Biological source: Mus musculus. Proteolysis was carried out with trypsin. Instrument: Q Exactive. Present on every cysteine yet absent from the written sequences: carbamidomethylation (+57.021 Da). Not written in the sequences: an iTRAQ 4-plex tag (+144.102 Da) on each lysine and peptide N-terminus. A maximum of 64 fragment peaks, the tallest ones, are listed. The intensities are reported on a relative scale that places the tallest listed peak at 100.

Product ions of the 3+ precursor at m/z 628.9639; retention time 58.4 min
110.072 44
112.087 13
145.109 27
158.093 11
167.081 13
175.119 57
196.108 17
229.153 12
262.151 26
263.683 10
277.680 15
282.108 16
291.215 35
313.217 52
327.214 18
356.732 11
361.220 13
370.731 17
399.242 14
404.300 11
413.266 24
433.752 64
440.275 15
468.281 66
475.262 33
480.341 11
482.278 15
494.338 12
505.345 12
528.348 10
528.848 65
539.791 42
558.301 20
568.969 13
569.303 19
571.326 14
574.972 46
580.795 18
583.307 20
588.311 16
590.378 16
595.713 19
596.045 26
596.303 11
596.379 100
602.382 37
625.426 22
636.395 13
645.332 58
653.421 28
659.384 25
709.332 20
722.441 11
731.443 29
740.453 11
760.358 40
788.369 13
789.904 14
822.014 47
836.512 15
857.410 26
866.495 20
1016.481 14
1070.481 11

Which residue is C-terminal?
Arginine [R].

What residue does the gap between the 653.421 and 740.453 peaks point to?
The residue matching the gap of 87.032 is serine (S), residue mass 87.032.

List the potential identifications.
  VRGPVSGS[+79.9663]PDSM[+15.9949]NVSR (confidence 99%)

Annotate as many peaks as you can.
- 112.087: imm R-NH3
- 145.109: tag ion
- 158.093: y1-NH3
- 175.119: y1
- 229.153: b3++
- 262.151: y2
- 277.680: b4++
- 327.214: b5++
- 361.220: y3
- 370.731: b6++
- 399.242: b7++
- 433.752: b8-H3PO4++
- 440.275: b3-NH3
- 475.262: y4
- 482.278: b9-H3PO4++
- 539.791: b10-H3PO4++
- 558.301: y5-CH4SO
- 583.307: b11-H3PO4++
- 596.303: precursor-H3PO4+++
- 625.426: a5
- 636.395: b5-NH3
- 645.332: y6-CH4SO
- 653.421: b5
- 709.332: y6
- 722.441: b6-H2O
- 740.453: b6
- 760.358: y7-CH4SO
- 857.410: y8-CH4SO
- 866.495: b8-H3PO4

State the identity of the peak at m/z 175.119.
For m/z 175.119, the assignment is y1: the last residue (R), charge 1+.

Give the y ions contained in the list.
y1, y2, y3, y4 and y6.

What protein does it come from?
Inhibitor of nuclear factor kappa-B kinase subunit beta (Ikbkb, O88351), residues 665 to 680.